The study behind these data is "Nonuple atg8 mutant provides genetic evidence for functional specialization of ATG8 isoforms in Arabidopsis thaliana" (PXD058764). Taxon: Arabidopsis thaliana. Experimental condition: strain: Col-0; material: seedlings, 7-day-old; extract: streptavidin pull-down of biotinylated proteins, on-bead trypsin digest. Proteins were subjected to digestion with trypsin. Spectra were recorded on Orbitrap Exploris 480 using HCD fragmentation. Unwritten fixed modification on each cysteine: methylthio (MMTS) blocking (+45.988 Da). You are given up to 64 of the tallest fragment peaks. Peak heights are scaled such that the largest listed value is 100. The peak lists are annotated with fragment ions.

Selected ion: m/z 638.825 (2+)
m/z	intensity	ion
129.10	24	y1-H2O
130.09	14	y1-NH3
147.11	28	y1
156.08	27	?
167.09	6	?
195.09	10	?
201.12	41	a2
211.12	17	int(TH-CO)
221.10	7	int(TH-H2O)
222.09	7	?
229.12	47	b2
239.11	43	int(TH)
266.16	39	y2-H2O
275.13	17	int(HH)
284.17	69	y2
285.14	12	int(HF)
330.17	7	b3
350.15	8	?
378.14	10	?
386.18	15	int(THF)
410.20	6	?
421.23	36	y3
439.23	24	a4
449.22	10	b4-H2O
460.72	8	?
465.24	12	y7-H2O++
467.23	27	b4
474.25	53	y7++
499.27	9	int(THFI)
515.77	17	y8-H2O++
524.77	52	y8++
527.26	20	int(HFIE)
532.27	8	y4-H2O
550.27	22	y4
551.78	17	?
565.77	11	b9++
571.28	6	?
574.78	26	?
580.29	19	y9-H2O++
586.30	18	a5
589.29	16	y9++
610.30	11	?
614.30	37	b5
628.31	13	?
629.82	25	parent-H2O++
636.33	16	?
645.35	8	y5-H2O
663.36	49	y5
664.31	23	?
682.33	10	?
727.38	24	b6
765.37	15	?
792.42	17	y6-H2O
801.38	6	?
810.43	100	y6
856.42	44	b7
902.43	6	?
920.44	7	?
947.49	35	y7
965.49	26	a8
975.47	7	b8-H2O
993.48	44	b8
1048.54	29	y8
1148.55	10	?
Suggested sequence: VETHFIEHHK, 99%
PTMs: none
Formula: C58H85N17O16
Matched intensity: 83%
Observed mass: 1275.635 Da
Cleavage: one end was not made by the enzyme
Order not shown by the fragments: none